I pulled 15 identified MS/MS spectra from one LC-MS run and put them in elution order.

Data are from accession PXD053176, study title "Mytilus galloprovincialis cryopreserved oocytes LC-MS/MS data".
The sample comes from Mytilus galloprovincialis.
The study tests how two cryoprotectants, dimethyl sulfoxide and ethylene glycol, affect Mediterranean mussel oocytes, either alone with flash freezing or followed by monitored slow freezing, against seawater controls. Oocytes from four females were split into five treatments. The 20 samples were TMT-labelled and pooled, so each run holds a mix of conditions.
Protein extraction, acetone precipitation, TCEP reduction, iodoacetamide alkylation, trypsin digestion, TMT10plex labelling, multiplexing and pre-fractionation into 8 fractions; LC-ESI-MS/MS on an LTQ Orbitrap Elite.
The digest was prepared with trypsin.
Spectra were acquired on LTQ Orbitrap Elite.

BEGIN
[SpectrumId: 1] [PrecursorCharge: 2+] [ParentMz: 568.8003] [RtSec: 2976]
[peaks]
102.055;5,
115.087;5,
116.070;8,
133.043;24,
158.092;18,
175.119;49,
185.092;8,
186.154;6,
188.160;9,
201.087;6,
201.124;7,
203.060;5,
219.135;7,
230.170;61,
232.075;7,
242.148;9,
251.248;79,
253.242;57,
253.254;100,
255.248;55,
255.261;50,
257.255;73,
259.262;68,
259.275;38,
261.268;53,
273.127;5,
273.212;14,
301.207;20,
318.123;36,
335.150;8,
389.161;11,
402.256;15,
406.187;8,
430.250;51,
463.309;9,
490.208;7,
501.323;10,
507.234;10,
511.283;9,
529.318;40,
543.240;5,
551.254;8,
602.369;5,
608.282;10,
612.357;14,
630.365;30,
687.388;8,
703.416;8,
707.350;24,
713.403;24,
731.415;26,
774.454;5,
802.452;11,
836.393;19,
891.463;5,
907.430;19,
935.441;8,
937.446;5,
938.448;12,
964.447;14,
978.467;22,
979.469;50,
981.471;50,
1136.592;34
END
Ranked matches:
- [+229.1629]-AEVTTAC[+57.0215]R	99%
Formula: C43[13C]4H82N13[15N]O16S; Calculated monoisotopic mass: 1135.5858 Da; Residues whose order the peaks leave open: none
Annotation: {"175.119": "y1", "335.150": "y2", "406.187": "y3", "507.234": "y4", "608.282": "y5", "707.350": "y6", "836.393": "y7", "301.207": "b1", "430.250": "b2", "529.318": "b3", "630.365": "b4", "731.415": "b5", "802.452": "b6", "158.092": "y1-NH3", "318.123": "y2-NH3", "389.161": "y3-NH3", "490.208": "y4-NH3", "612.357": "b4-H2O", "713.403": "b5-H2O", "273.212": "a1", "402.256": "a2", "501.323": "a3", "602.369": "a4", "703.416": "a5", "774.454": "a6", "1136.592": "p", "102.055": "imm E", "133.043": "imm C(cam)", "230.170": "intact tag"}

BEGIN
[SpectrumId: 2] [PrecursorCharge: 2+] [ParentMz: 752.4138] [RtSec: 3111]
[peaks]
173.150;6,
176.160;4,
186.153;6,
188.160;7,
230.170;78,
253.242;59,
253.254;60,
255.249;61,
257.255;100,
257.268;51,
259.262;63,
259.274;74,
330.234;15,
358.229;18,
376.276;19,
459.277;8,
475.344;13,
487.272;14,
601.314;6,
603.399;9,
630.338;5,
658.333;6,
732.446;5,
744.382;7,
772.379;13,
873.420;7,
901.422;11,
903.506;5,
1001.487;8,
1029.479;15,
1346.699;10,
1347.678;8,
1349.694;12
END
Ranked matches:
- [+229.1629]-QENGNEQVK[+229.1629]	99%
Formula: C57[13C]8H108N16[15N]2O22; Calculated monoisotopic mass: 1502.8095 Da; Residues whose order the peaks leave open: none
Annotation: {"376.276": "y1", "475.344": "y2", "603.399": "y3", "732.446": "y4", "903.506": "y6", "358.229": "b1", "487.272": "b2", "601.314": "b3", "658.333": "b4", "772.379": "b5", "901.422": "b6", "1029.479": "b7", "330.234": "a1", "459.277": "a2", "630.338": "a4", "744.382": "a5", "1001.487": "a7", "230.170": "intact tag"}

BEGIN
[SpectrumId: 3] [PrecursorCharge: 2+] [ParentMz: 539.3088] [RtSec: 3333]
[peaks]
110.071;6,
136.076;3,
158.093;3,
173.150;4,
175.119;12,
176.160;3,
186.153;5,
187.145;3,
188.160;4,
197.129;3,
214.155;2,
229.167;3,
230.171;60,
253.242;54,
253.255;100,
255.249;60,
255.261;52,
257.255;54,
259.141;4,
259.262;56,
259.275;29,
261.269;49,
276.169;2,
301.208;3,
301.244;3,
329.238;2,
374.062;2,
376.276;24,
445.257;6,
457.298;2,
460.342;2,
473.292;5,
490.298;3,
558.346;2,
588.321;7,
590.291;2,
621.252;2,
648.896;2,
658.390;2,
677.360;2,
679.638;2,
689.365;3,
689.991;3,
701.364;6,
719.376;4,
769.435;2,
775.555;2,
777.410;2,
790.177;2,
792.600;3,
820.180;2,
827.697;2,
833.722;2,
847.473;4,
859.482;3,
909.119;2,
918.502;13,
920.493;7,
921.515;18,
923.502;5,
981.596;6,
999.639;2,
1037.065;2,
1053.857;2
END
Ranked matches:
- [+229.1629]-ATADTITR	90%
Formula: C42[13C]4H81N12[15N]O16; Calculated monoisotopic mass: 1076.6029 Da; Residues whose order the peaks leave open: T2-A3
Annotation: {"175.119": "y1", "276.169": "y2", "490.298": "y4", "777.410": "y7", "301.208": "b1", "473.292": "b3", "588.321": "b4", "689.365": "b5", "158.093": "y1-NH3", "259.141": "y2-NH3", "230.171": "intact tag"}

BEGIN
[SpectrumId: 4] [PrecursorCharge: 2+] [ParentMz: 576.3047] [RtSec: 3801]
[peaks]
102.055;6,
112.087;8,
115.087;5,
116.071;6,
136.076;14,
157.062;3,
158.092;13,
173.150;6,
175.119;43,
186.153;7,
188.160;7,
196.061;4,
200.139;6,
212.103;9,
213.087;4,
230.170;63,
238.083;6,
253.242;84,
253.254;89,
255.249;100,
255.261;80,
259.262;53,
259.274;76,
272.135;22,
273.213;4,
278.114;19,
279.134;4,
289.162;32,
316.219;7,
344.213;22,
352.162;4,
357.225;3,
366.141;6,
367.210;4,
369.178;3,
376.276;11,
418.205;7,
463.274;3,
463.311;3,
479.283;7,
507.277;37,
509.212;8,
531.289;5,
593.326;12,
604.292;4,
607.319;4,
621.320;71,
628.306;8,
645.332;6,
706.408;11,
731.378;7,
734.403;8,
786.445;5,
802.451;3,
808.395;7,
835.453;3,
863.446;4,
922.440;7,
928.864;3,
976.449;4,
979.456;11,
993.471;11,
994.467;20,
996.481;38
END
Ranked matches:
- [+229.1629]-NYNIENR	99%
Formula: C46[13C]4H79N14[15N]O16; Calculated monoisotopic mass: 1150.5934 Da; Residues whose order the peaks leave open: none
Annotation: {"175.119": "y1", "289.162": "y2", "418.205": "y3", "531.289": "y4", "645.332": "y5", "808.395": "y6", "344.213": "b1", "507.277": "b2", "621.320": "b3", "734.403": "b4", "863.446": "b5", "158.092": "y1-NH3", "272.135": "y2-NH3", "628.306": "y5-NH3", "604.292": "b3-NH3", "316.219": "a1", "479.283": "a2", "593.326": "a3", "706.408": "a4", "835.453": "a5", "102.055": "imm E", "112.087": "imm R-NH3", "136.076": "imm Y", "230.170": "intact tag"}

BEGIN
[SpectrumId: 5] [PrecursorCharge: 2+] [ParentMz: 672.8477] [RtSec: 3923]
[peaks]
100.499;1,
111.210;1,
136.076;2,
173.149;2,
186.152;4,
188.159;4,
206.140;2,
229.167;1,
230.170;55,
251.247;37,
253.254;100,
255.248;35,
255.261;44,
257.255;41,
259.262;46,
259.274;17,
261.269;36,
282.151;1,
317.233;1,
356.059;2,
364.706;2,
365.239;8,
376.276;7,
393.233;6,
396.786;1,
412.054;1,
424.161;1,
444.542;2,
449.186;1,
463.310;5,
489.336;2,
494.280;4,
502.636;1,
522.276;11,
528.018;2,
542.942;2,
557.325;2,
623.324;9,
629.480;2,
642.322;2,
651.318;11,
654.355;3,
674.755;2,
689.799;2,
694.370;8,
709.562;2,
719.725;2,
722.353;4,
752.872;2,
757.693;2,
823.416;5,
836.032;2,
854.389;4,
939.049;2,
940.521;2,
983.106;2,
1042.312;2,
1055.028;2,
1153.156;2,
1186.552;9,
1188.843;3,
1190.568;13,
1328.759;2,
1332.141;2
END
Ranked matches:
- [+229.1629]-YEEAC[+57.0215]SK[+229.1629]	90%
Formula: C52[13C]8H95N11[15N]2O19S; Calculated monoisotopic mass: 1343.6797 Da; Residues whose order the peaks leave open: none
Annotation: {"376.276": "y1", "463.310": "y2", "694.370": "y4", "823.416": "y5", "393.233": "b1", "522.276": "b2", "651.318": "b3", "722.353": "b4", "365.239": "a1", "494.280": "a2", "623.324": "a3", "136.076": "imm Y", "230.170": "intact tag"}

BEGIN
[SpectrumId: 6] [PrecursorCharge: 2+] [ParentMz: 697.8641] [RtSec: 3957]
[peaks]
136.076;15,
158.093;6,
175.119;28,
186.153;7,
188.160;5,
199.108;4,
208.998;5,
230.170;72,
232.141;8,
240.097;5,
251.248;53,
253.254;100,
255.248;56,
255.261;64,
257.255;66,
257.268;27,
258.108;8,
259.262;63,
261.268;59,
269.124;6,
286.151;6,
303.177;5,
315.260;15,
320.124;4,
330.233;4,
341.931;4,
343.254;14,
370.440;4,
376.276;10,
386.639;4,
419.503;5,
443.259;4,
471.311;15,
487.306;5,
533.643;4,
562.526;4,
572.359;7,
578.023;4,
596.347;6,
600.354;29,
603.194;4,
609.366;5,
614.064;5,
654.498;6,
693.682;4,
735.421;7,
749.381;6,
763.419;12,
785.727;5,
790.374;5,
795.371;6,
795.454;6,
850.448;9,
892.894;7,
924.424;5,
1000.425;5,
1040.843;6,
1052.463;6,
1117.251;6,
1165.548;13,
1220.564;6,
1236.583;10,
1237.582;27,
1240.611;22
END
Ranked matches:
- [+229.1629]-LQEYSNQQR	99%
Formula: C56[13C]4H96N17[15N]O20; Calculated monoisotopic mass: 1393.7153 Da; Residues whose order the peaks leave open: N6-Q7
Annotation: {"175.119": "y1", "303.177": "y2", "795.371": "y6", "924.424": "y7", "1052.463": "y8", "343.254": "b1", "471.311": "b2", "600.354": "b3", "763.419": "b4", "850.448": "b5", "158.093": "y1-NH3", "286.151": "y2-NH3", "315.260": "a1", "572.359": "a3", "735.421": "a4", "136.076": "imm Y", "230.170": "intact tag"}

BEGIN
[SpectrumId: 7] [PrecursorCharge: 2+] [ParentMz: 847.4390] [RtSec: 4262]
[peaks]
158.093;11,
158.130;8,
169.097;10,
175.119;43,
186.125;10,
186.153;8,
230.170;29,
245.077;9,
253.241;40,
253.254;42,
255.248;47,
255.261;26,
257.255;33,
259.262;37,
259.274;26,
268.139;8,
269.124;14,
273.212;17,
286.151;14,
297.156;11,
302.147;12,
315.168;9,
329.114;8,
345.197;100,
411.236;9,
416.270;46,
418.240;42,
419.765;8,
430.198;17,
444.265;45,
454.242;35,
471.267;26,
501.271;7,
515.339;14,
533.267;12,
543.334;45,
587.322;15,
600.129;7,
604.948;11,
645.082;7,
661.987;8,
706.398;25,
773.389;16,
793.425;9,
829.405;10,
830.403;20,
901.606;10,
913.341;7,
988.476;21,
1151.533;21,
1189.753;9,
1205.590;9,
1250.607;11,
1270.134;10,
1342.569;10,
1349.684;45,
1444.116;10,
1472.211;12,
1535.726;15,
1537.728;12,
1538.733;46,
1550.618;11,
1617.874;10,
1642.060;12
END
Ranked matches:
- [+229.1629]-DVVYSQGGSTPAQR	99%
Formula: C69[13C]4H117N20[15N]O25; Calculated monoisotopic mass: 1692.8634 Da; Residues whose order the peaks leave open: G7-T10, P11-Q13
Annotation: {"175.119": "y1", "471.267": "y4", "773.389": "y8", "988.476": "y10", "1151.533": "y11", "1250.607": "y12", "1349.684": "y13", "345.197": "b1", "444.265": "b2", "543.334": "b3", "706.398": "b4", "793.425": "b5", "158.093": "y1-NH3", "286.151": "y2-NH3", "454.242": "y4-NH3", "1205.590": "b10-H2O", "416.270": "a2", "515.339": "a3", "169.097": "internal PA", "297.156": "internal PAQ", "230.170": "intact tag"}

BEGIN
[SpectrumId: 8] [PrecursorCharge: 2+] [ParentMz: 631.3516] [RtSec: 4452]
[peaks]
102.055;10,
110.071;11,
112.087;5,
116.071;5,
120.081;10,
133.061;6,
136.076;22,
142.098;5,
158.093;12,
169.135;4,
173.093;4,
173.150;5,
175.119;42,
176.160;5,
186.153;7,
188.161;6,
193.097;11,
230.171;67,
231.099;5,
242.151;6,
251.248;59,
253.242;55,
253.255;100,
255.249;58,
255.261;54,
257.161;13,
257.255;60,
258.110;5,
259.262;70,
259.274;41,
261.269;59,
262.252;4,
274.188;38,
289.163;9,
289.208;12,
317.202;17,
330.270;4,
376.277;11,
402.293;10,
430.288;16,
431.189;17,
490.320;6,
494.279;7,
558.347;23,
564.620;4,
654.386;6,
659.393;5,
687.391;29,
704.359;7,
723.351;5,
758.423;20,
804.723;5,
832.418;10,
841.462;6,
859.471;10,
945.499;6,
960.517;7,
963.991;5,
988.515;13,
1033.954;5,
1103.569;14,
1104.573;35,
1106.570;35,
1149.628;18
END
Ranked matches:
- [+229.1629]-SIQEATEVR	99%
Formula: C50[13C]4H93N14[15N]O19; Calculated monoisotopic mass: 1260.6877 Da; Residues whose order the peaks leave open: none
Annotation: {"175.119": "y1", "274.188": "y2", "704.359": "y6", "832.418": "y7", "945.499": "y8", "317.202": "b1", "430.288": "b2", "558.347": "b3", "687.391": "b4", "758.423": "b5", "859.471": "b6", "988.515": "b7", "158.093": "y1-NH3", "257.161": "y2-NH3", "841.462": "b6-H2O", "289.208": "a1", "402.293": "a2", "659.393": "a4", "960.517": "a7", "102.055": "imm E", "112.087": "imm R-NH3", "230.171": "intact tag"}

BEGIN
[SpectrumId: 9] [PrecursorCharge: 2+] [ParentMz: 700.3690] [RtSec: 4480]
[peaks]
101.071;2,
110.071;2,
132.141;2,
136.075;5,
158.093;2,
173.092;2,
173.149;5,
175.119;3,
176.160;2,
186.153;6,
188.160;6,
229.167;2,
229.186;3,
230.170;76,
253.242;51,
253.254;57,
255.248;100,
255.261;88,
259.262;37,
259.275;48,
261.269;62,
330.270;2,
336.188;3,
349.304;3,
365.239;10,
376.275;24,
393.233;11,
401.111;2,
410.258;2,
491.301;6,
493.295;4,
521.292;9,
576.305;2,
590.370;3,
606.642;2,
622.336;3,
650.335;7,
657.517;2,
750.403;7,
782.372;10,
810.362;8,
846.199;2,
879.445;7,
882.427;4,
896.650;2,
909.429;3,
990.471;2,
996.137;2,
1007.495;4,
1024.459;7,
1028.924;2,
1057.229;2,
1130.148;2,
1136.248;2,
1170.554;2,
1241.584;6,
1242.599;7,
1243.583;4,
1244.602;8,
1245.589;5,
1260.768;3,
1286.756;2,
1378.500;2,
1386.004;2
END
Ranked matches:
- [+229.1629]-YQEC[+57.0215]VDK[+229.1629]	99%
Formula: C55[13C]8H100N12[15N]2O19S; Calculated monoisotopic mass: 1398.7219 Da; Residues whose order the peaks leave open: none
Annotation: {"376.275": "y1", "491.301": "y2", "590.370": "y3", "750.403": "y4", "879.445": "y5", "1007.495": "y6", "393.233": "b1", "521.292": "b2", "650.335": "b3", "810.362": "b4", "909.429": "b5", "1024.459": "b6", "990.471": "y6-NH3", "365.239": "a1", "493.295": "a2", "622.336": "a3", "782.372": "a4", "101.071": "imm Q", "136.075": "imm Y", "230.170": "intact tag"}

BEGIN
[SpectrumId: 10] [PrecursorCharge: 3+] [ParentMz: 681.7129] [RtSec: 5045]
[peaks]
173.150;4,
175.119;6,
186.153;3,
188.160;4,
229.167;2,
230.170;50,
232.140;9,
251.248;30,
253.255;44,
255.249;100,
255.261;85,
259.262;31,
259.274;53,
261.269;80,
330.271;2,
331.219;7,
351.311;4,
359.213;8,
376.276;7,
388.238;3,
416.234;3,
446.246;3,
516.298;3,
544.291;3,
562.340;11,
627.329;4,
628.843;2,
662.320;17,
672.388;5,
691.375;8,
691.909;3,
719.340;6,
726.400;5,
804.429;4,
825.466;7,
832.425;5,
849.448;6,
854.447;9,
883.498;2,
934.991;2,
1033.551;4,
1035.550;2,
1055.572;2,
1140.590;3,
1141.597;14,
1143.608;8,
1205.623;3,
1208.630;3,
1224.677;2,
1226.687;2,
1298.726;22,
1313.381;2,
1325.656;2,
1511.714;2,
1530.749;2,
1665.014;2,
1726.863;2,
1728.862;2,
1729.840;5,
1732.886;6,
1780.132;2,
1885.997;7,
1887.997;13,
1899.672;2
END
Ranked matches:
- [+229.1629]-ESTDGLK[+229.1629]YEGEK[+229.1629]	90%
Formula: C81[13C]12H150N17[15N]3O30; Calculated monoisotopic mass: 2042.1140 Da; Residues whose order the peaks leave open: T3-D4, Y8-E9, G10-E11
Annotation: {"376.276": "y1", "562.340": "y3", "854.447": "y5", "359.213": "b1", "446.246": "b2", "662.320": "b4", "719.340": "b5", "832.425": "b6", "331.219": "a1", "804.429": "a6", "230.170": "intact tag"}

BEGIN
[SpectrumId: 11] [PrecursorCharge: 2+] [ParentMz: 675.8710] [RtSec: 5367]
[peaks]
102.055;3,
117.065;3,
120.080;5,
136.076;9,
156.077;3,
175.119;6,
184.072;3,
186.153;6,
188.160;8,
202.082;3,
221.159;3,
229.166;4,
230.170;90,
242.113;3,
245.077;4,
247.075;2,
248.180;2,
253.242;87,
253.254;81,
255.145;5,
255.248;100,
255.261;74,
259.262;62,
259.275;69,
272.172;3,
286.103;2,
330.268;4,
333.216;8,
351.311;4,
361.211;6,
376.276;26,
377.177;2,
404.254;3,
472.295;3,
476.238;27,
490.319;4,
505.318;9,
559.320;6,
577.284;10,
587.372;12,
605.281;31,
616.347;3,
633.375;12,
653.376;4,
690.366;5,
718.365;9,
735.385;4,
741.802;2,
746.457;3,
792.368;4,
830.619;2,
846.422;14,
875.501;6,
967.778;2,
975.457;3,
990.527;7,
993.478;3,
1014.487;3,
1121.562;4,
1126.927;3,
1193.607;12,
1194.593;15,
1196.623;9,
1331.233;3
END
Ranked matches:
- [+229.1629]-MDEIQEK[+229.1629]	99%
Formula: C52[13C]8H101N11[15N]2O19S; Calculated monoisotopic mass: 1349.7266 Da; Residues whose order the peaks leave open: none
Annotation: {"376.276": "y1", "505.318": "y2", "633.375": "y3", "746.457": "y4", "875.501": "y5", "990.527": "y6", "361.211": "b1", "476.238": "b2", "605.281": "b3", "718.365": "b4", "846.422": "b5", "975.457": "b6", "616.347": "y3-NH3", "333.216": "a1", "577.284": "a3", "690.366": "a4", "102.055": "imm E", "230.170": "intact tag"}

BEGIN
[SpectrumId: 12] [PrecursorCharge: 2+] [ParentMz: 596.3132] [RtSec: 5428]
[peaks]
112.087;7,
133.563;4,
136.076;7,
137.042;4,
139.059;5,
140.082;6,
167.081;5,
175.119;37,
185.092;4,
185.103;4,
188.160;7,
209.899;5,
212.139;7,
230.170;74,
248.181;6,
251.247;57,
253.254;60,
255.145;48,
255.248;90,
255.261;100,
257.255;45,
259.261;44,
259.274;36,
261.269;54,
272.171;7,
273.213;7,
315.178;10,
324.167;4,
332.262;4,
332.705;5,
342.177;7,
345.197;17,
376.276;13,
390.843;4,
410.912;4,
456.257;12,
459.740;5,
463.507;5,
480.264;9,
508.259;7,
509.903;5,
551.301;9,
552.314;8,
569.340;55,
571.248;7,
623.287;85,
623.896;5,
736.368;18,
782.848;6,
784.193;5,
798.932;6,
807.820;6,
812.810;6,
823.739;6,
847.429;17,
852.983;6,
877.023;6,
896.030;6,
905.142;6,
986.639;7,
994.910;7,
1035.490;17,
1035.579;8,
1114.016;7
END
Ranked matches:
- [+229.1629]-DYDLPSPR	99%
Formula: C50[13C]4H83N12[15N]O17; Calculated monoisotopic mass: 1190.6134 Da; Residues whose order the peaks leave open: P5-S6
Annotation: {"175.119": "y1", "272.171": "y2", "456.257": "y4", "569.340": "y5", "847.429": "y7", "345.197": "b1", "508.259": "b2", "623.287": "b3", "736.368": "b4", "255.145": "y2-NH3", "342.177": "y3-NH3", "552.314": "y5-NH3", "480.264": "a2", "112.087": "imm R-NH3", "136.076": "imm Y", "230.170": "intact tag"}

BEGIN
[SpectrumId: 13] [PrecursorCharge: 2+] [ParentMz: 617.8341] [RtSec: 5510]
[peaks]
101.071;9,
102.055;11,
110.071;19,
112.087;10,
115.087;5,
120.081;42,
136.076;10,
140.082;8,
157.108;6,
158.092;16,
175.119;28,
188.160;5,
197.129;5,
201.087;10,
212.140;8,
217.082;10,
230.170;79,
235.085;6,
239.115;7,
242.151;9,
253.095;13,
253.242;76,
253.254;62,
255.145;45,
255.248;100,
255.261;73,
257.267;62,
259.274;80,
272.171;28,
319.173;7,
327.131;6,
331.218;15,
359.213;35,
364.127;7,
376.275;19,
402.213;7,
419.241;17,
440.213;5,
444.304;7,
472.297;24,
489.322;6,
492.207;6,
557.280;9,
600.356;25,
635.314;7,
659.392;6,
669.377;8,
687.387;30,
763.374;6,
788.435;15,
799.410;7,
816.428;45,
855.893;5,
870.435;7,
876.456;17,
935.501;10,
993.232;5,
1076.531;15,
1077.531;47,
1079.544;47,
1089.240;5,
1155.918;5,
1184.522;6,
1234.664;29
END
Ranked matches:
- [+229.1629]-ELQSEFPR	99%
Formula: C52[13C]4H88N13[15N]O17; Calculated monoisotopic mass: 1233.6556 Da; Residues whose order the peaks leave open: none
Annotation: {"175.119": "y1", "272.171": "y2", "419.241": "y3", "635.314": "y5", "763.374": "y6", "876.456": "y7", "359.213": "b1", "472.297": "b2", "600.356": "b3", "687.387": "b4", "816.428": "b5", "157.108": "y1-H2O", "158.092": "y1-NH3", "255.145": "y2-NH3", "402.213": "y3-NH3", "669.377": "b4-H2O", "799.410": "b5-NH3", "331.218": "a1", "444.304": "a2", "659.392": "a4", "788.435": "a5", "1234.664": "p", "492.207": "internal QSEF", "101.071": "imm Q", "102.055": "imm E", "112.087": "imm R-NH3", "120.081": "imm F", "230.170": "intact tag"}

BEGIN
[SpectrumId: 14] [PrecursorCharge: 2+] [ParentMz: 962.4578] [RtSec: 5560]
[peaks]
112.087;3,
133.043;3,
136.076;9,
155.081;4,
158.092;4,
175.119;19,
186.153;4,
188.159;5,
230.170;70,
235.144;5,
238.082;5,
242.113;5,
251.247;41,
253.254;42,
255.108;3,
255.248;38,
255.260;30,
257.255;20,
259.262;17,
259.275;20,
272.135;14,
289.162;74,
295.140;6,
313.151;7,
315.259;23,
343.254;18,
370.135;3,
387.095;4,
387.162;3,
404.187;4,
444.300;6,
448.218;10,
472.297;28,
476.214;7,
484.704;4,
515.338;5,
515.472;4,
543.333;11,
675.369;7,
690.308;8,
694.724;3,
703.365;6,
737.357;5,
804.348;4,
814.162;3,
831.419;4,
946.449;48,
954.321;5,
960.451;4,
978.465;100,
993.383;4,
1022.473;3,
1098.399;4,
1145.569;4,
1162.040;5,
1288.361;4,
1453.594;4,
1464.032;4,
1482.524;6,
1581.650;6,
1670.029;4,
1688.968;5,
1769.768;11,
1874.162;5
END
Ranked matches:
- [+229.1629]-IEAC[+57.0215]QDPGSAYVDNR	99%
Formula: C77[13C]4H127N22[15N]O29S; Calculated monoisotopic mass: 1922.8995 Da; Residues whose order the peaks leave open: P7-S9, A10-V12
Annotation: {"175.119": "y1", "289.162": "y2", "404.187": "y3", "737.357": "y6", "978.465": "y9", "1581.650": "y14", "343.254": "b1", "472.297": "b2", "543.333": "b3", "703.365": "b4", "831.419": "b5", "946.449": "b6", "158.092": "y1-NH3", "272.135": "y2-NH3", "387.162": "y3-NH3", "960.451": "y9-H2O", "315.259": "a1", "444.300": "a2", "515.338": "a3", "675.369": "a4", "155.081": "internal PG", "242.113": "internal PGS", "313.151": "internal PGSA", "476.214": "internal PGSAY", "112.087": "imm R-NH3", "133.043": "imm C(cam)", "136.076": "imm Y", "230.170": "intact tag"}

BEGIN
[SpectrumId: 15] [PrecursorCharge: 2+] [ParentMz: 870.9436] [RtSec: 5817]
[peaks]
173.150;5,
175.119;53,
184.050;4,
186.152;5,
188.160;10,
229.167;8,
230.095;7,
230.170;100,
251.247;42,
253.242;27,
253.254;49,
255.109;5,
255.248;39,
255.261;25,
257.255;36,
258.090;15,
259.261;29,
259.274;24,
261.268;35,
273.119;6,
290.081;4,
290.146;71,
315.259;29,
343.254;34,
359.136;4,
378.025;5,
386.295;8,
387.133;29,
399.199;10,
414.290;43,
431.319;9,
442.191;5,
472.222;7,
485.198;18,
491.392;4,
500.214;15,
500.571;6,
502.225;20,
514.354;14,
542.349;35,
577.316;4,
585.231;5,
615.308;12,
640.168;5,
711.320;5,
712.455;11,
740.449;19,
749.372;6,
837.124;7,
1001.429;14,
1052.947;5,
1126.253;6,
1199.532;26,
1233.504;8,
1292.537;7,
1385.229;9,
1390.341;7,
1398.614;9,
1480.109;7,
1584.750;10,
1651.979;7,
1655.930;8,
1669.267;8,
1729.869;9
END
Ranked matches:
- [+229.1629]-IAQPTPC[+57.0215]EIPDDR	99%
Formula: C71[13C]4H122N19[15N]O25S; Calculated monoisotopic mass: 1739.8715 Da; Residues whose order the peaks leave open: P4-T5, P6-E8, P10-D11
Annotation: {"175.119": "y1", "290.146": "y2", "502.225": "y4", "615.308": "y5", "1001.429": "y8", "1199.532": "y10", "343.254": "b1", "414.290": "b2", "542.349": "b3", "740.449": "b5", "273.119": "y2-NH3", "485.198": "y4-NH3", "315.259": "a1", "386.295": "a2", "514.354": "a3", "712.455": "a5", "359.136": "internal TPC[+57.0215]", "387.133": "internal PC[+57.0215]E", "500.214": "internal PC[+57.0215]EI", "585.231": "internal PTPC[+57.0215]E", "230.170": "intact tag"}